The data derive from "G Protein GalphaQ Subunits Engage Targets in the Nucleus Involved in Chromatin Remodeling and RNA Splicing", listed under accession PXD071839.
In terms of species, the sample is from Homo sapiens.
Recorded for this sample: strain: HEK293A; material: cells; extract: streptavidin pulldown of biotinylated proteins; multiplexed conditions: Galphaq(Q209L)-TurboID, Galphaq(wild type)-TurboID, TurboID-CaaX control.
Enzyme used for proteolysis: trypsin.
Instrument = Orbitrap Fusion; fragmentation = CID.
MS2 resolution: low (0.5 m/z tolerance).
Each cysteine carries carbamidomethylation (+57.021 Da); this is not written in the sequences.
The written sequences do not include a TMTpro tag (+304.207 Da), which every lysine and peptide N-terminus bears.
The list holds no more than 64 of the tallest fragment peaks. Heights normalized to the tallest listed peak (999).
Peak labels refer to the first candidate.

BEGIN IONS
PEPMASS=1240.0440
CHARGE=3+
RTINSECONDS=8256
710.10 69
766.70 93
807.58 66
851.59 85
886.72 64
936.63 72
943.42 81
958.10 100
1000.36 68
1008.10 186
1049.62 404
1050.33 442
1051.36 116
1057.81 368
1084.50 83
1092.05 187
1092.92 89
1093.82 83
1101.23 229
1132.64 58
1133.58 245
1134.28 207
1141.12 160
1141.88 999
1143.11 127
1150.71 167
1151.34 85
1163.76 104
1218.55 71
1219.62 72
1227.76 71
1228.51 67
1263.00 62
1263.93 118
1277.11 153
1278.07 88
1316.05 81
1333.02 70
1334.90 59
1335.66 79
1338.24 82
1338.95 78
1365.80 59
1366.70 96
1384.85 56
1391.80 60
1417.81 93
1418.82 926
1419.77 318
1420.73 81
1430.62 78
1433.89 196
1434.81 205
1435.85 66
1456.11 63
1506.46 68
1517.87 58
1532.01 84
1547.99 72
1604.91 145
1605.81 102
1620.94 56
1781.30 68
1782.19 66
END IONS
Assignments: 807.58 -> y5, 1049.62 -> y7, 1163.76 -> y8, 1418.82 -> y11, 710.10 -> y11 2+, 1517.87 -> y12, 1604.91 -> y13, 851.59 -> b3, 1547.99 -> b10, 1008.10 -> b14 2+, 1057.81 -> b15 2+, 1101.23 -> b16 2+, 1150.71 -> b17 2+, 1391.80 -> b22 2+, 1141.88 -> b17-H2O 2+, 1419.77 -> y11 13C, 1605.81 -> y13 13C
Putative peptide: GGKP[+15.9949]GLTIQAPQLEVSVPSANIEGLEGK (confidence 50%) / GGKPGLTIQAP[+15.9949]QLEVSVPSANIEGLEGK (confidence 20%)
Too few site-determining ions to place the modification firmly.
Measured neutral mass: 3717.110 Da